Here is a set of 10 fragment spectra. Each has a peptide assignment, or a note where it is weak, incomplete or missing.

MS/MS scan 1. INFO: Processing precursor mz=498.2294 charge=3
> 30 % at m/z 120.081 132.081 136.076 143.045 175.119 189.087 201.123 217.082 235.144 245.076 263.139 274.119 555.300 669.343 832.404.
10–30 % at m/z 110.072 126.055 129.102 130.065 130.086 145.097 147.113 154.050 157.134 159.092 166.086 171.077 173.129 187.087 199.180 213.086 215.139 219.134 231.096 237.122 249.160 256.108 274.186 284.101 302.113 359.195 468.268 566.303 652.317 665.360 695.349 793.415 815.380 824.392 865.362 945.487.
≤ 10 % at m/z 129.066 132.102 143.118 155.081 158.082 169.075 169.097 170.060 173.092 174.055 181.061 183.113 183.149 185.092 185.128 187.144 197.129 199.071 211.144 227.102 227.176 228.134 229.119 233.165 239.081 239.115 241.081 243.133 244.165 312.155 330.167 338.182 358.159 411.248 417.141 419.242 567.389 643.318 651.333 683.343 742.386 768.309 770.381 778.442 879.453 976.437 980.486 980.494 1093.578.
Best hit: DWDEIYNSGHVR selected as M+2
Match probability: 0.99
Competing matches: none in contention
Modifications: none
Residues the ladder does not order: D1-W2
Annotated peaks: 175.119 = y1+; 274.186 = y2+; 411.248 = y3+; 468.268 = y4+; 555.300 = y5+; 669.343 = y6+; 832.404 = y7+; 945.487 = y8+; 302.113 = b2+; 417.141 = b3+; 651.333 = y6-H2O+; 652.317 = y6-NH3+; 815.380 = y7-NH3+; 284.101 = b2-H2O+; 274.119 = a2+; 358.159 = int. DEI; 110.072 = H immonium; 136.076 = Y immonium; 159.092 = W immonium

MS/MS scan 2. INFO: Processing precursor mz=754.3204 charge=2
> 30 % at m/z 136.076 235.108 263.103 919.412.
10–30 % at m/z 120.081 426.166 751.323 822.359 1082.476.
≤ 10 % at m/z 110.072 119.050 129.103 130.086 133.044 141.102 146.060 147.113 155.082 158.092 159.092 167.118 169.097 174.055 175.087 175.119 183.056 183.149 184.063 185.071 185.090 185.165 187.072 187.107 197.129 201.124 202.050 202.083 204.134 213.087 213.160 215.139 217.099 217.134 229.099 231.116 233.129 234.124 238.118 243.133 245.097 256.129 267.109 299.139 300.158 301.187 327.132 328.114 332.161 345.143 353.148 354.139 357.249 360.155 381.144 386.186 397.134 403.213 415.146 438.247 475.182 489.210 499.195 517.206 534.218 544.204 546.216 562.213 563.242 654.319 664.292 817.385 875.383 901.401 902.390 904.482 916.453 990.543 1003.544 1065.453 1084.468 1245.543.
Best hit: DFYYPASTC(cam)PMR
Match probability: 0.99
Competing matches: none in contention
Modifications: carbamidomethylation on C9
Residues the ladder does not order: D1-F2, P10-M11
Annotated peaks: 175.119 = y1+; 403.213 = y3+; 563.242 = y4+; 664.292 = y5+; 751.323 = y6+; 822.359 = y7+; 919.412 = y8+; 1082.476 = y9+; 1245.543 = y10+; 263.103 = b2+; 426.166 = b3+; 158.092 = y1-NH3+; 386.186 = y3-NH3+; 546.216 = y4-NH3+; 901.401 = y8-H2O+; 902.390 = y8-NH3+; 1065.453 = y9-NH3+; 235.108 = a2+; 141.102 = int. PA-CO; 169.097 = int. PA; 229.099 = int. PM; 238.118 = int. PAS-H2O; 256.129 = int. PAS; 299.139 = int. YY-CO; 327.132 = int. YY; 332.161 = int. YPA; 517.206 = int. PASTC(cam); 120.081 = F immonium; 133.044 = C(cam) immonium; 136.076 = Y immonium

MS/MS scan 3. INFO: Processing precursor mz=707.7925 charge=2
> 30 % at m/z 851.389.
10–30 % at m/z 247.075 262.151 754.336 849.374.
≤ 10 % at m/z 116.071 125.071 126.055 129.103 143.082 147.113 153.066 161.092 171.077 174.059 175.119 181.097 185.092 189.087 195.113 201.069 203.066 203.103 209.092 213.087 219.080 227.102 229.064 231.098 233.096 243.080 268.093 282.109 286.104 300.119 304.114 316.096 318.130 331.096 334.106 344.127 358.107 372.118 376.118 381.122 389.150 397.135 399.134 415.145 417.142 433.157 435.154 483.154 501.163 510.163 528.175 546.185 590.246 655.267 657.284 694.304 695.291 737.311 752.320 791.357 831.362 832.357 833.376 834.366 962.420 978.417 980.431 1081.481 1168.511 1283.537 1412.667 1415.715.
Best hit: MDSTEPP(ox)YSESR
Match probability: 0.30
Competing matches: none in contention
Annotated peaks: 175.119 = y1+; 262.151 = y2+; 754.336 = y6+; 851.389 = y7+; 980.431 = y8+; 1081.481 = y9+; 1168.511 = y10+; 1283.537 = y11+; 247.075 = b2+; 334.106 = b3+; 435.154 = b4+; 737.311 = y6-NH3+; 833.376 = y7-H2O+; 834.366 = y7-NH3+; 962.420 = y8-H2O+; 229.064 = b2-H2O+; 316.096 = b3-H2O+; 417.142 = b4-H2O+; 546.185 = b5-H2O+; 219.080 = a2+; 161.092 = int. ST-CO; 171.077 = int. ST-H2O; 189.087 = int. ST; 203.066 = int. DS; 203.103 = int. TE-CO; 209.092 = int. EP-H2O; 213.087 = int. TE-H2O; 227.102 = int. EP; 231.098 = int. TE; 286.104 = int. DST-H2O; 300.119 = int. STE-H2O; 304.114 = int. DST; 318.130 = int. STE; 433.157 = int. DSTE; 590.246 = int. PP(ox)YSE

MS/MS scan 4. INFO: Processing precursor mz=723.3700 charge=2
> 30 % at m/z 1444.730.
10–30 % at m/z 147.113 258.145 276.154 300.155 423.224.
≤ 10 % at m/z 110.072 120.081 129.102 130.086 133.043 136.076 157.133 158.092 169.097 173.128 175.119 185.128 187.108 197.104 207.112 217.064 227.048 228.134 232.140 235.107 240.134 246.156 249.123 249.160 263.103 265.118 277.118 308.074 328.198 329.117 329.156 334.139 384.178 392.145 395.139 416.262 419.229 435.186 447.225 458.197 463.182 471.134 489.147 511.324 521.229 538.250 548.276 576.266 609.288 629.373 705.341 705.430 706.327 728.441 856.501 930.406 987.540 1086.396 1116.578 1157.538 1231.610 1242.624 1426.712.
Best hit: GRDEMQVNVAGLR selected as M+1
Match probability: 0.90
Competing matches: none in contention
Modifications: none
Residues the ladder does not order: G1-R2, A10-G11
Annotated peaks: 175.119 = y1+; 416.262 = y4+; 629.373 = y6+; 728.441 = y7+; 856.501 = y8+; 987.540 = y9+; 1116.578 = y10+; 1231.610 = y11+; 329.156 = b3+; 458.197 = b4+; 930.406 = b8+; 1157.538 = b11+; 158.092 = y1-NH3+; 328.198 = y3-NH3+; 197.104 = b2-NH3+; 1444.730 = precursor+

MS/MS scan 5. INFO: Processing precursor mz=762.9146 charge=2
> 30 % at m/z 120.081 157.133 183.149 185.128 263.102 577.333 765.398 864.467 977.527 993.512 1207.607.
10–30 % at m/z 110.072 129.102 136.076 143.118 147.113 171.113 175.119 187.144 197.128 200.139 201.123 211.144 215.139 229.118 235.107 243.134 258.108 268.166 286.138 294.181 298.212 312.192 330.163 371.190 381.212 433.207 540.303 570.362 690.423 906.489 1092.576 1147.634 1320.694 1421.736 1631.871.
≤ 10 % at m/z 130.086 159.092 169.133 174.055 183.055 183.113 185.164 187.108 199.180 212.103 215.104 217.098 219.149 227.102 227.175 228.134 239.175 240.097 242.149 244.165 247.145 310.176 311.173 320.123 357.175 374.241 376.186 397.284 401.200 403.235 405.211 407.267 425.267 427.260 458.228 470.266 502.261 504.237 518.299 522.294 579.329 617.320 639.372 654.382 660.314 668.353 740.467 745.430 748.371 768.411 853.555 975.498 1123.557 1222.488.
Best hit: FDIGIASELPVAYK selected as M+2
Match probability: 0.99
Competing matches: none in contention
Modifications: none
Residues the ladder does not order: F1-D2, S7-E8, P10-V11
Annotated peaks: 147.113 = y1+; 310.176 = y2+; 381.212 = y3+; 577.333 = y5+; 690.423 = y6+; 906.489 = y8+; 977.527 = y9+; 1147.634 = y11+; 263.102 = b2+; 376.186 = b3+; 433.207 = b4+; 129.102 = y1-H2O+; 130.086 = y1-NH3+; 235.107 = a2+; 405.211 = a4+; 242.149 = int. GIA; 268.166 = int. PVA; 286.138 = int. DIG; 330.163 = int. SEL; 401.200 = int. IASE; 120.081 = F immonium; 136.076 = Y immonium

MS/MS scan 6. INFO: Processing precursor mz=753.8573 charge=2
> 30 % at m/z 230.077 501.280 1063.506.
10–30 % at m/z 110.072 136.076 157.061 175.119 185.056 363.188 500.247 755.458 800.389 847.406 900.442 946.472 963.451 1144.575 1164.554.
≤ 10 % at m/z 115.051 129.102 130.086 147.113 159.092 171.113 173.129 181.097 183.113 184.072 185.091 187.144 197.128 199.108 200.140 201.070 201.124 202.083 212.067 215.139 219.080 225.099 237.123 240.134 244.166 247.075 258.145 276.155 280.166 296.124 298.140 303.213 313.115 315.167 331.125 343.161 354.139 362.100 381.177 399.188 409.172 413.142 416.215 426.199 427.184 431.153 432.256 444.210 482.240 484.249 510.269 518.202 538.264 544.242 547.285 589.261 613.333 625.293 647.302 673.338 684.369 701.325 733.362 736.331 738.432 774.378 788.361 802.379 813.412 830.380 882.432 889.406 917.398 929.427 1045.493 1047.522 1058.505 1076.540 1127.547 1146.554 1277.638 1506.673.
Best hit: NN(deam)LTYSEALHSEK
Match probability: 0.80
Competing matches: N(deam)NLTYSEALHSEK - 0.20
Annotated peaks for the first candidate: 147.113 = y1+; 276.155 = y2+; 363.188 = y3+; 500.247 = y4+; 613.333 = y5+; 684.369 = y6+; 813.412 = y7+; 900.442 = y8+; 1063.506 = y9+; 1164.554 = y10+; 1277.638 = y11+; 230.077 = b2+; 343.161 = b3+; 444.210 = b4+; 129.102 = y1-H2O+; 130.086 = y1-NH3+; 258.145 = y2-H2O+; 482.240 = y4-H2O+; 882.432 = y8-H2O+; 1045.493 = y9-H2O+; 212.067 = b2-H2O+; 426.199 = b4-H2O+; 427.184 = b4-NH3+; 589.261 = b5-H2O+; 202.083 = a2+; 315.167 = a3+; 416.215 = a4+; 187.144 = int. LT-CO; 197.128 = int. LT-H2O; 215.139 = int. LT; 225.099 = int. HS; 354.139 = int. HSE; 110.072 = H immonium; 136.076 = Y immonium

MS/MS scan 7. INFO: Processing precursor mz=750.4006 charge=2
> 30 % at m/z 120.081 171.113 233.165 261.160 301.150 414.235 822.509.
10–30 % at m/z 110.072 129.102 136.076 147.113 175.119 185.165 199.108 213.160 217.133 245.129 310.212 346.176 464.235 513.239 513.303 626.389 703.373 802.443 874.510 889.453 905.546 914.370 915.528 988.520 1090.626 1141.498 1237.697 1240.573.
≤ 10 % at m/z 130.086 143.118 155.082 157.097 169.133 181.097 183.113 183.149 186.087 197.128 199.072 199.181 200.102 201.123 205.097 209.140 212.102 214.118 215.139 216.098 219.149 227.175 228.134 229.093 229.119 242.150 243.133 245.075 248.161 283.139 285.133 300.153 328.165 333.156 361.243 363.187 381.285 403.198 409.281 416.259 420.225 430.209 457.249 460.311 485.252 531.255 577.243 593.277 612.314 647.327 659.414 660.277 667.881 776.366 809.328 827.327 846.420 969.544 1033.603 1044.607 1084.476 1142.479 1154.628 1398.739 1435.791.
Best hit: TPFGQM(ox)PVLVID(-h2o)GK
Match probability: 0.85
Competing matches: none in contention
Modifications: oxidation on M6 and dehydration on D12
Residues the ladder does not order: P7-V8, D12-G13
Annotated peaks: 147.113 = y1+; 301.150 = y3+; 414.235 = y4+; 513.303 = y5+; 626.389 = y6+; 822.509 = y8+; 969.544 = y9+; 1154.628 = y11+; 1398.739 = y13+; 199.108 = b2+; 346.176 = b3+; 403.198 = b4+; 531.255 = b5+; 129.102 = y1-H2O+; 130.086 = y1-NH3+; 283.139 = y3-H2O+; 905.546 = y9-CH4SO+; 1033.603 = y10-CH4SO+; 1090.626 = y11-CH4SO+; 1237.697 = y12-CH4SO+; 181.097 = b2-H2O+; 328.165 = b3-H2O+; 660.277 = b6-H2O+; 171.113 = a2+; 310.212 = int. PVL; 333.156 = int. FGQ; 409.281 = int. PVLV; 430.209 = int. PFGQ; 457.249 = int. M(ox)PVL; 577.243 = int. PFGQM(ox); 120.081 = F immonium

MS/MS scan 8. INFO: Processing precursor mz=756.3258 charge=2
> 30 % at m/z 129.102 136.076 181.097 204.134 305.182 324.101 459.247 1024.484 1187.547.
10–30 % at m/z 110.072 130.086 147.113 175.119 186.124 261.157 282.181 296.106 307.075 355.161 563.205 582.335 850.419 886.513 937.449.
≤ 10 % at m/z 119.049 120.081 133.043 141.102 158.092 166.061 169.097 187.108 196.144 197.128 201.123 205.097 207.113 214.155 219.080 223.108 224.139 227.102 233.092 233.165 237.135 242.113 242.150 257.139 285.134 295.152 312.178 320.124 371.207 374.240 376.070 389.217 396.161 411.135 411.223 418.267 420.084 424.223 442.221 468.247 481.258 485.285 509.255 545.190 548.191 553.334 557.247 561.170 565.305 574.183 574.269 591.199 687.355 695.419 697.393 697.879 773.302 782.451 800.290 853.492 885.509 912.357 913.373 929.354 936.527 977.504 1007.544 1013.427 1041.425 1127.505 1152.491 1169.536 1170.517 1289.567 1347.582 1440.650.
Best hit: YC(cam)YSSYLDFHR selected as M+1
Match probability: 0.99
Competing matches: none in contention
Modifications: carbamidomethylation on C2
Residues the ladder does not order: none
Annotated peaks: 175.119 = y1+; 312.178 = y2+; 459.247 = y3+; 574.269 = y4+; 687.355 = y5+; 850.419 = y6+; 937.449 = y7+; 1024.484 = y8+; 1187.547 = y9+; 1347.582 = y10+; 324.101 = b2+; 158.092 = y1-NH3+; 295.152 = y2-NH3+; 442.221 = y3-NH3+; 557.247 = y4-NH3+; 1169.536 = y9-H2O+; 1170.517 = y9-NH3+; 296.106 = a2+; 257.139 = int. FH-CO; 285.134 = int. FH; 411.135 = int. C(cam)YS; 110.072 = H immonium; 120.081 = F immonium; 133.043 = C(cam) immonium; 136.076 = Y immonium

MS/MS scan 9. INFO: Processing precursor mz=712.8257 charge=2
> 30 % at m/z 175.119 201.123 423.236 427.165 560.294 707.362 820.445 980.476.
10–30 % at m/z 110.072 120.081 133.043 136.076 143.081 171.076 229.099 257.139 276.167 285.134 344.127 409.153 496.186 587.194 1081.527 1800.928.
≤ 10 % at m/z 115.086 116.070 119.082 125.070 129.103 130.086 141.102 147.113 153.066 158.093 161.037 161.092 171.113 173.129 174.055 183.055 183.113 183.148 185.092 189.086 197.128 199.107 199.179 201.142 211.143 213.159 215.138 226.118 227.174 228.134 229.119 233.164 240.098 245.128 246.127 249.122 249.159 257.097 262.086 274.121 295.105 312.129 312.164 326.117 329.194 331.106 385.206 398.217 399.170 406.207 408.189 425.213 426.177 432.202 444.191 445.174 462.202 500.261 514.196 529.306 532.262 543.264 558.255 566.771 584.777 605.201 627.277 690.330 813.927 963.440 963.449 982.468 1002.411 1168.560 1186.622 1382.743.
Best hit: C(pyrocam)LSTC(cam)IFHFTR
Match probability: 0.75
Competing matches: none in contention
Annotated peaks: 175.119 = y1+; 276.167 = y2+; 423.236 = y3+; 560.294 = y4+; 707.362 = y5+; 820.445 = y6+; 980.476 = y7+; 1081.527 = y8+; 1168.560 = y9+; 584.777 = y9++; 257.097 = b2+; 344.127 = b3+; 445.174 = b4+; 605.201 = b5+; 1002.411 = b8+; 158.093 = y1-NH3+; 406.207 = y3-NH3+; 543.264 = y4-NH3+; 690.330 = y5-NH3+; 963.449 = y7-NH3+; 532.262 = y8-H2O++; 326.117 = b3-H2O+; 427.165 = b4-H2O+; 587.194 = b5-H2O+; 229.099 = a2+; 161.092 = int. ST-CO; 171.076 = int. ST-H2O; 173.129 = int. LS-CO; 183.113 = int. LS-H2O; 189.086 = int. ST; 201.123 = int. LS; 246.127 = int. C(cam)I-CO; 249.122 = int. FT; 257.139 = int. FH-CO; 262.086 = int. TC(cam); 274.121 = int. C(cam)I; 285.134 = int. FH; 398.217 = int. IFH; 432.202 = int. FHF; 462.202 = int. LSTC(cam); 110.072 = H immonium; 120.081 = F immonium; 133.043 = C(cam) immonium

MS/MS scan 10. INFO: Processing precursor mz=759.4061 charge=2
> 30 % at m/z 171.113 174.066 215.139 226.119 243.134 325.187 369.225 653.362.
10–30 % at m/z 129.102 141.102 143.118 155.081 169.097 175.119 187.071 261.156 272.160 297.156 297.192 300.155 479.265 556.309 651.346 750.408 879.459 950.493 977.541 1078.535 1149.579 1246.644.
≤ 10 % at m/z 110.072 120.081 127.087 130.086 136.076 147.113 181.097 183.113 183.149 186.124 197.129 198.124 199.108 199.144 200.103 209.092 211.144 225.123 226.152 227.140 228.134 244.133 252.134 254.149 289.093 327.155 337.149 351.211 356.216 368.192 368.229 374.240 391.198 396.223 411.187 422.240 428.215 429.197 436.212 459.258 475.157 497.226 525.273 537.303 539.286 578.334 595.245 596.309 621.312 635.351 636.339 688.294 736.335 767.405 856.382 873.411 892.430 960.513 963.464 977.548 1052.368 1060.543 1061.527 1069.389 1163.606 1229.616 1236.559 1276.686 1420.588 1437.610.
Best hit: GLTPAQAEVNYLNK
Match probability: 0.90
Competing matches: none in contention
Modifications: none
Residues the ladder does not order: G1-L2, A5-Q6
Annotated peaks: 147.113 = y1+; 261.156 = y2+; 374.240 = y3+; 537.303 = y4+; 651.346 = y5+; 750.408 = y6+; 879.459 = y7+; 950.493 = y8+; 1149.579 = y10+; 1246.644 = y11+; 171.113 = b2+; 272.160 = b3+; 129.102 = y1-H2O+; 130.086 = y1-NH3+; 1060.543 = y9-H2O+; 1061.527 = y9-NH3+; 1229.616 = y11-NH3+; 254.149 = b3-H2O+; 422.240 = b5-H2O+; 143.118 = a2+; 297.156 = int. PAQ; 300.155 = int. AEV; 368.192 = int. PAQA; 391.198 = int. NYL; 428.215 = int. QAEV; 136.076 = Y immonium

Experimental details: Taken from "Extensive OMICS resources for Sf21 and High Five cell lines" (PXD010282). Organisms in this study: Spodoptera frugiperda and Trichoplusia ni. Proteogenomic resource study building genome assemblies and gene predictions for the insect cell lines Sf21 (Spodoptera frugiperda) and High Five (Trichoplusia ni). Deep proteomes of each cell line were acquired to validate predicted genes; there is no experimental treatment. The peptides result from digestion with trypsin. The peak lists were processed by MaxQuant, which moves fragments of known charge to their 1+ m/z.